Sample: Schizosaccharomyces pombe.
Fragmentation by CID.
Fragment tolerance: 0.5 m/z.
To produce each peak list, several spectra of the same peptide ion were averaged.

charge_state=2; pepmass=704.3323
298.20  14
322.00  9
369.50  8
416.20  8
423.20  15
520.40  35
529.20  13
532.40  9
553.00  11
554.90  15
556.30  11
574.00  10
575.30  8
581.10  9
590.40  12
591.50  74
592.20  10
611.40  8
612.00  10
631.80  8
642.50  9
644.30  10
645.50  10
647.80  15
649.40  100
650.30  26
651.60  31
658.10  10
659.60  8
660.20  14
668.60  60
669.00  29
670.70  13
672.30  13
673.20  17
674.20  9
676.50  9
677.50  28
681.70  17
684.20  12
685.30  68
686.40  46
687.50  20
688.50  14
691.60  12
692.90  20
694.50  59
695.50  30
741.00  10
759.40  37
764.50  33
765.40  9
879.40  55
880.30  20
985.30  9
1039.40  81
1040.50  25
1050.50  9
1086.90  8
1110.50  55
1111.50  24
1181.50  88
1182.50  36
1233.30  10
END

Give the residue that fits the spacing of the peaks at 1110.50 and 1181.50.
The peaks are 71.00 apart, matching alanine (A) with residue mass 71.04.

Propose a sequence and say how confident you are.
LIAAC[Carbamidomethyl]DDPETFR [firm, 99%]

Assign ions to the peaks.
423.20 [y3 +TFR] | 649.40 [y5 +PE] | 764.50 [y6 +D] | 879.40 [y7 +D] | 1039.40 [y8 +C[Carbamidomethyl]] | 520.40 [y8(2+)] | 1110.50 [y9 +A] | 1181.50 [y10 +A] | 591.50 [y10(2+)] | 647.80 [y11(2+) +I] | 298.20 [b3 +LIA] | 529.20 [b5 +AC[Carbamidomethyl]] | 644.30 [b6 +D] | 759.40 [b7 +D] | 650.30 [y5 iso1] | 765.40 [y6 iso1] | 880.30 [y7 iso1] | 1040.50 [y8 iso1] | 1111.50 [y9 iso1] | 1182.50 [y10 iso1]

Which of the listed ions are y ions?
y3, y5, y6, y7, y8, y9, y10 and y11.